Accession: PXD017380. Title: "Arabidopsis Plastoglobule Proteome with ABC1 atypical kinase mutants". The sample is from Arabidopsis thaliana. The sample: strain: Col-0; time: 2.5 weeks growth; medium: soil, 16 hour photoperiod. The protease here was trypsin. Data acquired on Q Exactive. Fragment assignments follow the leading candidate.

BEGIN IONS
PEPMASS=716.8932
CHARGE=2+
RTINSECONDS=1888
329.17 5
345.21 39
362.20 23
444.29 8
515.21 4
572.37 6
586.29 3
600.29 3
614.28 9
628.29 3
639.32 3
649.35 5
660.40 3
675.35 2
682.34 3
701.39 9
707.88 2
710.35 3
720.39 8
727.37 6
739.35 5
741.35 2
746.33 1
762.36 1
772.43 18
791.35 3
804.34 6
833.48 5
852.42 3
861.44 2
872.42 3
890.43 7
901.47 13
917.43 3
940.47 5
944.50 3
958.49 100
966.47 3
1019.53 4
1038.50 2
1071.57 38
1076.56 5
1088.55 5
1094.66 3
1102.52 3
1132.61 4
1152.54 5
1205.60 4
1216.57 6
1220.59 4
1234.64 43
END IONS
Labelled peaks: [(958.49, "y9"), (1234.64, "y11"), (345.21, "y3"), (1071.57, "y10"), (362.20, "b3"), (772.43, "y7"), (901.47, "y8"), (701.39, "y6"), (444.29, "y4"), (940.47, "y9-H2O"), (707.88, "prec-H2O++"), (861.44, "b8")]
Interpretation: VVYLGEAEQVPTK - 0.99
PTMs: none
Explained intensity: 66%
Cleavages seen: 9 of 12
Neutral mass: 1431.772 Da